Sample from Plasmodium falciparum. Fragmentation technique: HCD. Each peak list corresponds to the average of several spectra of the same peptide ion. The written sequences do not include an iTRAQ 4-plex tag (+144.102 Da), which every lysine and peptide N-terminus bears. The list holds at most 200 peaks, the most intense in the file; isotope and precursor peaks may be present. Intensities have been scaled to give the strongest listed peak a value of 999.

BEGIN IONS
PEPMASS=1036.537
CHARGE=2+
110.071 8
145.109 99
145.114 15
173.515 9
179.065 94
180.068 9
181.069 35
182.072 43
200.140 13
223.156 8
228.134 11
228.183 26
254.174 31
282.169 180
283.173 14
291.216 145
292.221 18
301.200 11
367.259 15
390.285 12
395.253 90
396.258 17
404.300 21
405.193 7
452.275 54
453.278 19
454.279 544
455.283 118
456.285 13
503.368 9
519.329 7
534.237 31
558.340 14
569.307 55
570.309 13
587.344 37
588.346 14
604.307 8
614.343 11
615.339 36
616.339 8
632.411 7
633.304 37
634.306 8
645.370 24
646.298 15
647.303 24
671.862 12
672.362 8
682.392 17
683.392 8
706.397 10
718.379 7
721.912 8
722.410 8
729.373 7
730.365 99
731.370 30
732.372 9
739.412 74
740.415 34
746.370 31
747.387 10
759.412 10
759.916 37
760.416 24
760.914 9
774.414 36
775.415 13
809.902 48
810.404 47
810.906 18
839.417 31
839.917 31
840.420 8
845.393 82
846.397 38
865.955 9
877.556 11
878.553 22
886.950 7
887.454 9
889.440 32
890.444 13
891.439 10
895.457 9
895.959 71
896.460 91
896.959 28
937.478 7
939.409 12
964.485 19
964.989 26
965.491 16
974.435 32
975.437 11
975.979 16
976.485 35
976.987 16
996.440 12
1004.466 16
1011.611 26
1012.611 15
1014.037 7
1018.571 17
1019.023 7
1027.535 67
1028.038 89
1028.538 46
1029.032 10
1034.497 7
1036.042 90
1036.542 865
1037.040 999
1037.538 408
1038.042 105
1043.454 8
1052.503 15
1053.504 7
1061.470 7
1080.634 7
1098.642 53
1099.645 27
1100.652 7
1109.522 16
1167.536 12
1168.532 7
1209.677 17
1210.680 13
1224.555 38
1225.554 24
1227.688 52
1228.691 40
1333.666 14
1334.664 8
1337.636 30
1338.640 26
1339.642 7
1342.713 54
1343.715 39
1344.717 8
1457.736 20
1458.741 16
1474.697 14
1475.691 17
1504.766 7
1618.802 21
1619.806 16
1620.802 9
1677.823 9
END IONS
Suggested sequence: HIGYDDESKGLDYK (0.99)
Formula: C84[13C]9H142N21[15N]3O29 | Cleavages seen: 13 of 13 | Stretches of unproven order: none
Ion assignments:
291.216 y1
454.279 y2
569.307 y3
682.392 y4
739.412 y5
1011.611 y6
1098.642 y7
1227.688 y8
614.343 y8^2
1342.713 y9
671.862 y9^2
1457.736 y10
729.373 y10^2
1677.823 y12
839.417 y12^2
895.959 y13^2
282.169 b1
395.253 b2
452.275 b3
615.339 b4
730.365 b5
845.393 b6
974.435 b7
1061.470 b8
1333.666 b9
1618.802 b12
809.902 b12^2
1080.634 y7-H2O
1209.677 y8-H2O
886.950 y13-H2O^2
887.454 y13-NH3^2
1043.454 b8-H2O
254.174 a1
367.259 a2
587.344 a4
1027.535 precursor-H2O^2
1036.542 precursor^2
558.340 internal-KGLD
604.307 internal-DESK
110.071 imm(H)
145.109 tag ion
283.173 b1 isotope
292.221 y1 isotope
396.258 b2 isotope
453.278 b3 isotope
455.283 y2 isotope
456.285 y2 2nd isotope
570.309 y3 isotope
588.346 a4 isotope
616.339 b4 isotope
672.362 y9^2 isotope
683.392 y4 isotope
731.370 b5 isotope
732.372 b5 2nd isotope
740.415 y5 isotope
810.404 b12^2 isotope
810.906 b12^2 2nd isotope
839.917 y12^2 isotope
840.420 y12^2 2nd isotope
846.397 b6 isotope
896.460 y13^2 isotope
896.959 y13^2 2nd isotope
975.437 b7 isotope
1012.611 y6 isotope
1028.038 precursor-H2O^2 isotope
1028.538 precursor-H2O^2 2nd isotope
1029.032 precursor-H2O^2 3rd isotope
1037.040 precursor^2 isotope
1037.538 precursor^2 2nd isotope
1038.042 precursor^2 3rd isotope
1099.645 y7 isotope
1100.652 y7 2nd isotope
1210.680 y8-H2O isotope
1228.691 y8 isotope
1334.664 b9 isotope
1343.715 y9 isotope
1344.717 y9 2nd isotope
1458.741 y10 isotope
1619.806 b12 isotope
1620.802 b12 2nd isotope